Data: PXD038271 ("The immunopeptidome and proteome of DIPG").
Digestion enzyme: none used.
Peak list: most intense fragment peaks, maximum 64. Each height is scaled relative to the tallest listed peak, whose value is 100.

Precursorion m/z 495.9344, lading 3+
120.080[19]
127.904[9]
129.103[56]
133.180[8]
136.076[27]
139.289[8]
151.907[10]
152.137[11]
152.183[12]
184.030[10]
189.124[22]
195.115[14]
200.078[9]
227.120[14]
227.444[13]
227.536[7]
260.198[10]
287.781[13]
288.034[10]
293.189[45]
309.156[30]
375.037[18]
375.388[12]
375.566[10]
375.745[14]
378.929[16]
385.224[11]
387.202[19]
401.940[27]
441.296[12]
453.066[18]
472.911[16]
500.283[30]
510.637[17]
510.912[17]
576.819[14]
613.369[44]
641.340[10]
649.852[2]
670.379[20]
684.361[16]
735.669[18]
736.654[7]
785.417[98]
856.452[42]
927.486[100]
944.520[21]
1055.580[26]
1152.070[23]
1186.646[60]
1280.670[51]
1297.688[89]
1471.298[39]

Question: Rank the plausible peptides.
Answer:
* TERLIGDAAKNQVA (99%)

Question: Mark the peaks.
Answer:
189.124	y2
387.202	b3
500.283	b4
613.369	b5
785.417	b7
856.452	b8
927.486	b9
1055.580	b10
1297.688	b12
684.361	y7-NH3
1280.670	b12-NH3

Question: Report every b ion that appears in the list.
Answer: b3, b4, b5, b7, b8, b9, b10 and b12.

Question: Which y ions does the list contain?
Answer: y2.

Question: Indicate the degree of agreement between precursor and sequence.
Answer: The calculated value is m/z 495.9388, and the resulting error is -9.0 ppm.